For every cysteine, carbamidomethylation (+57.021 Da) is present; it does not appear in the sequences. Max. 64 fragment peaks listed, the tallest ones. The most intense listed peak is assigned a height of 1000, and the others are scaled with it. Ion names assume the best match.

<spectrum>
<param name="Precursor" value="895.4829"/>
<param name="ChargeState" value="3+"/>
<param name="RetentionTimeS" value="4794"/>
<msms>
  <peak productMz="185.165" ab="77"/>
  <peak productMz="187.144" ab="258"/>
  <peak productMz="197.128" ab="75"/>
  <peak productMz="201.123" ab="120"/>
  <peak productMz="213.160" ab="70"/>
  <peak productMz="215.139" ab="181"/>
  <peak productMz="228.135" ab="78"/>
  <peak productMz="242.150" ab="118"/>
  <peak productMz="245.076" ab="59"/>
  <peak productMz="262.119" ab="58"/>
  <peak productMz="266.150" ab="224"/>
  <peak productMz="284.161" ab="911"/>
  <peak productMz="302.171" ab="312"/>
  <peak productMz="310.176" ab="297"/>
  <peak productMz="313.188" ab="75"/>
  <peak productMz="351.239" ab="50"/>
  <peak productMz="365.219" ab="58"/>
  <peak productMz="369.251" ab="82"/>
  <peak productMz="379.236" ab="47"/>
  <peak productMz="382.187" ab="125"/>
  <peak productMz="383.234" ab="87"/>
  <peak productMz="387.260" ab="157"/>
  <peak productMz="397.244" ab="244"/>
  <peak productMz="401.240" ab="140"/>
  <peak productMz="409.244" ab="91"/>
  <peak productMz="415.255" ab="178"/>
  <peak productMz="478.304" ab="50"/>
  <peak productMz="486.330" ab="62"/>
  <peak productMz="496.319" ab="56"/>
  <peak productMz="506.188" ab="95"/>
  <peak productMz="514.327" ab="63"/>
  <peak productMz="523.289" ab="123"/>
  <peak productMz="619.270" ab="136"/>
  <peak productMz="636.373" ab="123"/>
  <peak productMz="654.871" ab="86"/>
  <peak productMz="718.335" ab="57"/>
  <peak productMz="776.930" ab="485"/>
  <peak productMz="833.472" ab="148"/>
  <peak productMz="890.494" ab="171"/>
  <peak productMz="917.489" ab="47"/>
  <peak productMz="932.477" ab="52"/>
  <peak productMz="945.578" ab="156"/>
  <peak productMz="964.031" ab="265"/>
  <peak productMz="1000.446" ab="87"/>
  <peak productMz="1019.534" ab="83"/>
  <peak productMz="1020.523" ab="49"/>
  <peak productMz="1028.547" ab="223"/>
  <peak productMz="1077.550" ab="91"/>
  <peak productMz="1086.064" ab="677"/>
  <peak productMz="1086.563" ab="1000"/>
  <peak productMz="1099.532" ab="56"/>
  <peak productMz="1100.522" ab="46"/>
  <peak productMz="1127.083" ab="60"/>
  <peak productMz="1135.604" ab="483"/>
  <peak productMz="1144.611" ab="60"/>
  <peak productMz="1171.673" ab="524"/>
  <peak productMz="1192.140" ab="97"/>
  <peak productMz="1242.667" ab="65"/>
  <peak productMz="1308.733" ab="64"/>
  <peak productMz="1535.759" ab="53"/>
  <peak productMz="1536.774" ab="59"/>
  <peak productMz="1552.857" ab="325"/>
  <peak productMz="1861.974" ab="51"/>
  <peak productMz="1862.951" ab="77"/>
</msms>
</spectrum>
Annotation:
y2 310.176
y3 409.244
y4 523.289
y5 636.373
y8 945.578
y10 1171.673
y11 1308.733
y11^2 654.871
y13 1552.857
y13^2 776.930
y14^2 833.472
y15^2 890.494
y16^2 964.031
y17^2 1028.547
y18^2 1086.064
y19^2 1135.604
y20^2 1192.140
y21^2 1242.667
b2 201.123
b3 302.171
b4 415.255
b5 514.327
y18-NH3^2 1077.550
y19-NH3^2 1127.083
b3-H2O 284.161
b4-H2O 397.244
b5-H2O 496.319
a4 387.260
a5 486.330
internal LV-CO 185.165
internal TL-CO 187.144
internal TL-H2O 197.128
internal LV 213.160
internal TL 215.139
internal NL 228.135
internal DE 245.076
internal FN 262.119
internal PFH 382.187
internal STLV 401.240
internal DEFN 506.188
y18^2 M+1 1086.563
Possible identities: {"LSTLVDEFNLPFHPEPLVLNVYK": "99%"}
Modified residues: none
Molecular formula: C128H194N28O35
Precursor mass error: +0.3 ppm
Cleavages seen: 16 of 22
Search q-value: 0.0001
From protein: Dynamin-type G domain-containing protein (PSYICH_LOCUS12733, A0A9P0GED9)
Protein positions: 446-468
Protein's organism: Psylliodes chrysocephalus
Measured neutral mass: 2683.427 Da

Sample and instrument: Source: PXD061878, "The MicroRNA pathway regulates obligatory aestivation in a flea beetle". Organism of origin: Psylliodes chrysocephalus. Conditions of this sample: material: whole body, adult females (pool of 4). Digestion was done with trypsin. The fragmentation method was HCD, and the measurements were made on Q Exactive.